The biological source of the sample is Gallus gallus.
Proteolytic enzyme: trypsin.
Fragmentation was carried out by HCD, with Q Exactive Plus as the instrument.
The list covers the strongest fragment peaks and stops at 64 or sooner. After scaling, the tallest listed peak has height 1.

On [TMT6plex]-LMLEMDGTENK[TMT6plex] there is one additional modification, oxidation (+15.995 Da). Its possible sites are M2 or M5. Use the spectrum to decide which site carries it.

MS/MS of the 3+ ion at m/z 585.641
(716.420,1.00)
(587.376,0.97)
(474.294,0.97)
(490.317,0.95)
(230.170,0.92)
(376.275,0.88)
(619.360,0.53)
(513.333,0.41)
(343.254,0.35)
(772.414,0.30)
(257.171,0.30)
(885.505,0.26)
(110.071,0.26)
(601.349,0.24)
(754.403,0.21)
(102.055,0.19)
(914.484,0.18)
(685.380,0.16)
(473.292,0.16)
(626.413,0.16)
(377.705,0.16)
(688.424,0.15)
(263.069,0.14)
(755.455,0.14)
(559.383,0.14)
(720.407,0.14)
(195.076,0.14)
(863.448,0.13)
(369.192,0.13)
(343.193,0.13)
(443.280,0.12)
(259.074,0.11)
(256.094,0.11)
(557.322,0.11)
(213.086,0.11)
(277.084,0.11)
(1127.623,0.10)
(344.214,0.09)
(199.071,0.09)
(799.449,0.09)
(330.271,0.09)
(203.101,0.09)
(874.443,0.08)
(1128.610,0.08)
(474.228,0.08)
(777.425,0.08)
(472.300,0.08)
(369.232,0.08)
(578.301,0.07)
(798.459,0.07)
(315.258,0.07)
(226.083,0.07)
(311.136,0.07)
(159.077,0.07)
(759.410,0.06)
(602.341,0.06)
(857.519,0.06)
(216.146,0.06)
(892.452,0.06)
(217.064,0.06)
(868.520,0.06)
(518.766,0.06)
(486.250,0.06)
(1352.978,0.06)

A fit to b2+ at 474.294, b3+ at 587.376 and b4+ at 716.420 is obtained with M5 and not with M2. The site is M5, and the peptide is written [TMT6plex]-LMLEM[Oxidation]DGTENK[TMT6plex].

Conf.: near certain
Peak labels: 102.06 (imm E), 159.08 (GT internal), 230.17 (whole tag), 259.07 (EM[Oxidation]-H2O internal), 263.07 (M[Oxidation]D internal), 277.08 (EM[Oxidation] internal), 315.26 (a1+), 343.25 (b1+), 376.28 (y1+), 473.29 (y2-NH3+), 474.29 (b2+), 490.32 (y2+), 559.38 (a3+), 587.38 (b3+), 601.35 (y3-H2O+), 619.36 (y3+), 688.42 (a4+), 716.42 (b4+), 720.41 (y4+), 777.43 (y5+), 863.45 (b5+), 874.44 (y6-H2O+), 892.45 (y6+), 914.48 (b6-CH4SO+)